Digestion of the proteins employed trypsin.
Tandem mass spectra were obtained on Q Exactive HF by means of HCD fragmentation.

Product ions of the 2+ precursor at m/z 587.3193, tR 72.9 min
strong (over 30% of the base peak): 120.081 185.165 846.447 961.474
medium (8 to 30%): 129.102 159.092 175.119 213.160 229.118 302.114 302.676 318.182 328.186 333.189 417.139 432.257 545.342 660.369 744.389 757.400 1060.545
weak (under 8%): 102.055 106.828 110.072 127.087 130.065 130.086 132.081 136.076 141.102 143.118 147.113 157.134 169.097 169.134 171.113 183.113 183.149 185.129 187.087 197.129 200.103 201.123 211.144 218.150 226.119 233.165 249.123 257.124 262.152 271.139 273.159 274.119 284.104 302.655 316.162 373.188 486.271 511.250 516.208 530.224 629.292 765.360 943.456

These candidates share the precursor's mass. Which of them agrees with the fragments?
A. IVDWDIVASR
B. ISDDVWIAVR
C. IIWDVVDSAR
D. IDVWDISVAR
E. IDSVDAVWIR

Option A, IVDWDIVASR.

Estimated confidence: secure
Marked peaks: int(VA-CO) 143.118, W immonium 159.092, int(VA) 171.113, y1 175.119, a2 185.165, int(DI-CO) 201.123, b2 213.160, int(DI) 229.118, y2 262.152, int(DW-CO) 274.119, int(DW) 302.114, y3-NH3 316.162, b3 328.186, y3 333.189, int(DWD) 417.139, y4 432.257, int(VDWD) 516.208, int(DWDI) 530.224, y5 545.342, b5 629.292, y6 660.369, y7 846.447, y8 961.474, y9 1060.545